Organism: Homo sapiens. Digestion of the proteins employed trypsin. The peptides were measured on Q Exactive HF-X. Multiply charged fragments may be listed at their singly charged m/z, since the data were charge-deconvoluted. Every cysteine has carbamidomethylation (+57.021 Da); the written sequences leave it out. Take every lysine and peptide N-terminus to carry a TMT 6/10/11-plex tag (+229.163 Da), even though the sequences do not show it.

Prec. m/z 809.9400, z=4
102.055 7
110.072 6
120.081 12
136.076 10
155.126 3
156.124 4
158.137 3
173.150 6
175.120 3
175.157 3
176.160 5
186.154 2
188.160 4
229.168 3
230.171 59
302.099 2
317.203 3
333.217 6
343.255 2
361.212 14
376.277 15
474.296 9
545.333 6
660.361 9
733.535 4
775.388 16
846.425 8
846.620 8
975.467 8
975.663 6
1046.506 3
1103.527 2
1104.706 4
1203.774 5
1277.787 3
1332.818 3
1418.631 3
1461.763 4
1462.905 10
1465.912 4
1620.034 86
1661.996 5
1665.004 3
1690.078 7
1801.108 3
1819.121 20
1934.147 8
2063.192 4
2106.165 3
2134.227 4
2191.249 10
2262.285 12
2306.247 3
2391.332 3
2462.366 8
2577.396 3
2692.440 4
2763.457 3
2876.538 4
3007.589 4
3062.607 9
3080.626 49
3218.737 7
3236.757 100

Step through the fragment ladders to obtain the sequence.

The precursor's neutral mass is 3235.731 Da, given m/z 809.9400 and charge 4+.

y series | from C-terminus | start H2O + H+ (19.018):
y1 376.277: +357.259 = K(+229.16)
y2 733.535: +357.258 = K(+229.16)
y3 846.620: +113.085 = L/I
y4 975.663: +129.043 = E
y5 1104.706: +129.043 = E
y6 1203.774: +99.068 = V
y7 1332.818: +129.044 = E
y8 1690.078: +357.260 = K(+229.16)
y9 1819.121: +129.043 = E
y10 1934.147: +115.026 = D
y11 2063.192: +129.045 = E
y12 2134.227: +71.035 = A
y13 2191.249: +57.022 = G
y14 2262.285: +71.036 = A
y15 2391.332: +129.047 = E
y16 2462.366: +71.034 = A
y17 2577.396: +115.030 = D
y18 2692.440: +115.044 = D
y19 2763.457: +71.017 = A
y20 2876.538: +113.081 = L/I
Last y ion to MH+: 360.20 = M with the terminal +229.16

b ladder (N-terminus first), start = proton (1.007):
b1 361.212: +360.205 = M with the terminal +229.16
b2 474.296: +113.084 = L/I
b3 545.333: +71.037 = A
b4 660.361: +115.028 = D
b5 775.388: +115.027 = D
b6 846.425: +71.037 = A
b7 975.467: +129.042 = E
b8 1046.506: +71.039 = A
b9 1103.527: +57.021 = G
b ion 1418.631: +315.104 = perhaps E + W (order unknown)

The peptide MLADDAEAGAEDEKEVEELKK is the match, with a theoretical mass of 3235.731 Da. These steps cannot tell L from I.

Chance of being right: 0.99
Fragment ions: y1 (376.277) | y2 (733.535) | y3 (846.620) | y4 (975.663) | y5 (1104.706) | y6 (1203.774) | y7 (1332.818) | y8 (1690.078) | y9 (1819.121) | y10 (1934.147) | y11 (2063.192) | y12 (2134.227) | y13 (2191.249) | y14 (2262.285) | y15 (2391.332) | y16 (2462.366) | y17 (2577.396) | y18 (2692.440) | y19 (2763.457) | y20 (2876.538) | b1 (361.212) | b2 (474.296) | b3 (545.333) | b4 (660.361) | b5 (775.388) | b6 (846.425) | b7 (975.467) | b8 (1046.506) | b9 (1103.527) | b12 (1418.631) | y9-H2O (1801.108) | a1 (333.217) | p (3236.757) | int ADD (302.099) | immonium E (102.055) | intact tag (230.171)